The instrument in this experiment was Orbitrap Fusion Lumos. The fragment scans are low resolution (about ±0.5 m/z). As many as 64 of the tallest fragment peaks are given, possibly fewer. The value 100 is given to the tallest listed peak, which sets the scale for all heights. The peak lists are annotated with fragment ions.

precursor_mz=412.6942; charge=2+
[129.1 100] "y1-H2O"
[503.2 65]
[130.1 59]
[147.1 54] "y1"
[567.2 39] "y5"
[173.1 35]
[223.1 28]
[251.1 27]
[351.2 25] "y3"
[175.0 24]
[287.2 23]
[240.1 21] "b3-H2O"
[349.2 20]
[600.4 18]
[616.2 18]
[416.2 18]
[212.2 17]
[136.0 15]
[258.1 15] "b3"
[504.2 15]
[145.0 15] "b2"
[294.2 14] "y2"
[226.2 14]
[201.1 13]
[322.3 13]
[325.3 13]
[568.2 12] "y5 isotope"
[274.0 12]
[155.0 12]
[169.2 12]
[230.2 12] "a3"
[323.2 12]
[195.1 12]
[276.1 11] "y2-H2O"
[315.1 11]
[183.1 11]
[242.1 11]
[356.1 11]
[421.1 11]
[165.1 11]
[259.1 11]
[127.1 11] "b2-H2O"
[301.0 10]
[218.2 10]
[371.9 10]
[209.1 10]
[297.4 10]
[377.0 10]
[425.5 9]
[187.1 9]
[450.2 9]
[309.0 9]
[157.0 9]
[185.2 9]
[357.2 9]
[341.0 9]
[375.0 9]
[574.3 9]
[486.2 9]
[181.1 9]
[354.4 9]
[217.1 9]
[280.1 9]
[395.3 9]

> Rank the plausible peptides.
GSLSEGM[Oxidation]K - 99%

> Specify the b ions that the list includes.
b2 and b3.

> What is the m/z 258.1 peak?
m/z 258.1 is b3: the first 3 residues (GSL), charge 1+.

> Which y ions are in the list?
y1, y2, y3 and y5.

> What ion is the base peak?
The signal at m/z 129.1 is annotated y1-H2O: the last residue (K), charge 1+ after loss of water.